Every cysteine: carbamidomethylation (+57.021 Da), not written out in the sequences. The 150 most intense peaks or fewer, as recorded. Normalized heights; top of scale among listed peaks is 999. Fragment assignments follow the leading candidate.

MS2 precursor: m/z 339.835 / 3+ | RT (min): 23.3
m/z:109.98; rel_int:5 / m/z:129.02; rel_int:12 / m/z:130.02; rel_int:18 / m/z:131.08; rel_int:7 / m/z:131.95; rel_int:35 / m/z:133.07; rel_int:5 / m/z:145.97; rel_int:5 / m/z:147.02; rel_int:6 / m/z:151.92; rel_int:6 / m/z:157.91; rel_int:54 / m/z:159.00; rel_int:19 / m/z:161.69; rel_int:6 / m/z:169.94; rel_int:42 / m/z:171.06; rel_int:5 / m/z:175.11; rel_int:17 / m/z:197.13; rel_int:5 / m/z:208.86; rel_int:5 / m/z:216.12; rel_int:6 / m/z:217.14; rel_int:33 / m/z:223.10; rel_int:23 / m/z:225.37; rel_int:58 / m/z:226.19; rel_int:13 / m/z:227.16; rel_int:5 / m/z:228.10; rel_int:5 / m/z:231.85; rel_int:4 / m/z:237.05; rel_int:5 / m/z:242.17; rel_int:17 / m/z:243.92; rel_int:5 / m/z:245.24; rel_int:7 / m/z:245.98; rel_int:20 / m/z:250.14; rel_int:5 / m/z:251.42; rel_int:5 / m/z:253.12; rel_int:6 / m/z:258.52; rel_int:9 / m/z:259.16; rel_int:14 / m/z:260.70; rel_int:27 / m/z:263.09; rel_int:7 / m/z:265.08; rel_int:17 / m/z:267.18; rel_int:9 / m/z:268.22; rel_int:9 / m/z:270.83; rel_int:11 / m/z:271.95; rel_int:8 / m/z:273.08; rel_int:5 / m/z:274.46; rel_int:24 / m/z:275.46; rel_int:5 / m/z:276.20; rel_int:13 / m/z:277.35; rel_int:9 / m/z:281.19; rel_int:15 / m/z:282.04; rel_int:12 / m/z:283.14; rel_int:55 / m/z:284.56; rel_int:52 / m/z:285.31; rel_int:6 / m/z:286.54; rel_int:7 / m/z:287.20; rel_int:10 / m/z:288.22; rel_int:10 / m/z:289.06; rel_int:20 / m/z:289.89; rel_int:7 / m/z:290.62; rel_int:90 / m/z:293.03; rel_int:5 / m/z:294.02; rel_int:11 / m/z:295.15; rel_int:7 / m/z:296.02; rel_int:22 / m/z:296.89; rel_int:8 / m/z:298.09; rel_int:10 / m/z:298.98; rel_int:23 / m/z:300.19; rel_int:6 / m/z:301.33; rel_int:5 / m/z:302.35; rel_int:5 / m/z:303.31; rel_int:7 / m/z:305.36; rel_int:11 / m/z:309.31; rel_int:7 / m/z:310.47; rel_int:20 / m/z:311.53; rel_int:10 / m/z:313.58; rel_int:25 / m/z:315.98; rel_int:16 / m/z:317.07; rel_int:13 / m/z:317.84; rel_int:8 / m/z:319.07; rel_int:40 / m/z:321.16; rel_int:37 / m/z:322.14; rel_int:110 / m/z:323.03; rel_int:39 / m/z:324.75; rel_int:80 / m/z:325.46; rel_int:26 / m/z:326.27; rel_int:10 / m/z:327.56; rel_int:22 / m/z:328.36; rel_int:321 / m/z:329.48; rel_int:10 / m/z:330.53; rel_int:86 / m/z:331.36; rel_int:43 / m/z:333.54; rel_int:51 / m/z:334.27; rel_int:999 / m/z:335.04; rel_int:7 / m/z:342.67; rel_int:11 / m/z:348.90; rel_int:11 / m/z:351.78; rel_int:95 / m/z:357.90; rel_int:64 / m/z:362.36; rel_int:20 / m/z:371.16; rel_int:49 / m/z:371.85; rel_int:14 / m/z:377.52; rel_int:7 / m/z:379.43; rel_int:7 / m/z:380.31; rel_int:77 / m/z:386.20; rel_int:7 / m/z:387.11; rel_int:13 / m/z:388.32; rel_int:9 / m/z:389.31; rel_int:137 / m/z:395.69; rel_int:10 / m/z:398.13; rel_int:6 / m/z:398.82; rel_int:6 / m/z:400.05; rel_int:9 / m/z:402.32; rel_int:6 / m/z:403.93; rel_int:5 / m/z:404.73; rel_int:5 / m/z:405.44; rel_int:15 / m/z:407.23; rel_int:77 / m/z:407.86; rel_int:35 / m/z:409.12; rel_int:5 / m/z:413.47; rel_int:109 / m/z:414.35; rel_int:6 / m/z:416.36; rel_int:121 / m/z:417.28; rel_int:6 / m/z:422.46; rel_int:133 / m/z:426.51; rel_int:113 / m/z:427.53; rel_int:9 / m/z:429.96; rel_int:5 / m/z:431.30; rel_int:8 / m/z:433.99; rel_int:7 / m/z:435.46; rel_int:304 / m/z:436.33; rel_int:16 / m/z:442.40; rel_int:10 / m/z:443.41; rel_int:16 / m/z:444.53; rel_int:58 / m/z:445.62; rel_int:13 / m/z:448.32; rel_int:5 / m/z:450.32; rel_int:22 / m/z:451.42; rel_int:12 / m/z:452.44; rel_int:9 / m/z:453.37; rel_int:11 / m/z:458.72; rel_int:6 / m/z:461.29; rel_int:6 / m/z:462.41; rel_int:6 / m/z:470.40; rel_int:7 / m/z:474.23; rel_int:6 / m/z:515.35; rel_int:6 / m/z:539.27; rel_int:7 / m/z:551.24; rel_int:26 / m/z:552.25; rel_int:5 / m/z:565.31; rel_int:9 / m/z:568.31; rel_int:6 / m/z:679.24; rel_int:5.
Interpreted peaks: 322.14 [y2 +FR], 450.32 [y3 +K], 283.14 [y4(2+) +D], 351.78 [y5(2+) +H], 416.36 [y6(2+) +E], 422.46 [b6(2+)], 413.47 [b6-H2O(2+)], 334.27 [precursor-H2O(3+)]
Putative IDs:
1. WEHDKFR: secure, 99%
Modified residues: none
Bond coverage: 6 of 6
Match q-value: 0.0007
Measured neutral mass: 1016.483 Da
Residues whose order the peaks leave open: none

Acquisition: Sample source (organism): Homo sapiens. Experimental condition: strain: HEK293T; material: stress granule cores (cells); genotype: Halo-FLAG-G3BP1 expression; treatment: sodium arsenite stress then recovery, VL1 UV crosslinking; dose: 300 µM arsenite, 30 min; extract: anti-FLAG immunoprecipitation of G3BP1-proximal proteins. Proteolysis was carried out with trypsin. The peptide ions were fragmented by CID; the mass spectrometer was LTQ Orbitrap. Expect fragment mass errors of up to 0.5 m/z.